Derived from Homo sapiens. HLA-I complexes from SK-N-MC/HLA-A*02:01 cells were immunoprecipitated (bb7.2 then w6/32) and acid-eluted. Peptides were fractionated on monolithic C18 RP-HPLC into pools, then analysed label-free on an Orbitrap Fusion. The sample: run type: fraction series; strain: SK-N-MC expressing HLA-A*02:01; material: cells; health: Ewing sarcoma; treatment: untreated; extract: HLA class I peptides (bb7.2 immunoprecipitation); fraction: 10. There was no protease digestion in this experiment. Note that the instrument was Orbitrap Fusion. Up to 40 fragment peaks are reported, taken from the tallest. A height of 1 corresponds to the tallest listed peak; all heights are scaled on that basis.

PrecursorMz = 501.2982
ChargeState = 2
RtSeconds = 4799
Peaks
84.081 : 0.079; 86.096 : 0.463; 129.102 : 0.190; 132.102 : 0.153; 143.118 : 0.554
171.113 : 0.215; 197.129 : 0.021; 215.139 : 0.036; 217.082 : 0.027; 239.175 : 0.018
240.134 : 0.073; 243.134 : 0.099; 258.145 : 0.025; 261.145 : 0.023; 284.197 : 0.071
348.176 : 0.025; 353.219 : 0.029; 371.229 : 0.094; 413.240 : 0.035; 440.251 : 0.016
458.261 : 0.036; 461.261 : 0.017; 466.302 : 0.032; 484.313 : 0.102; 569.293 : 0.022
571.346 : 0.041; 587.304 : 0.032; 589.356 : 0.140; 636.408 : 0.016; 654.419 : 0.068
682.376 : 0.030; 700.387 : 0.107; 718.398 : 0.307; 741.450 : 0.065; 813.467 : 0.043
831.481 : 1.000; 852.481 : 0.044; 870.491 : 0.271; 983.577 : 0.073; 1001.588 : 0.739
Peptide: GILEKISEI - 0.99
Formula: C45H80N10O15; Monoisotopic mass: 1000.5805 Da; Precursor mass error: +1.4 ppm; Explained intensity: 91%; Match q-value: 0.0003; Protein: Developmentally-regulated GTP-binding protein 2 (DRG2, P55039)
Fragment assignments: immonium K-17 at 84.08 | immonium L/I at 86.10 | y1 at 132.10 | a2 at 143.12 | b2 at 171.11 | int(SE) at 217.08 | int(EK-18) at 240.13 | y2-18 at 243.13 | int(EK) at 258.15 | y2 at 261.15 | b3 at 284.20 | y3 at 348.18 | b7^2 at 371.23 | b4 at 413.24 | int(EKIS) at 458.26 | y4 at 461.26 | int(ILEK) at 484.31 | y5-18 at 571.35 | y5 at 589.36 | b6-18 at 636.41 | b6 at 654.42 | y6-18 at 700.39 | y6 at 718.40 | b7 at 741.45 | y7-18 at 813.47 | y7 at 831.48 | b8-18 at 852.48 | b8 at 870.49 | precursor at 1001.59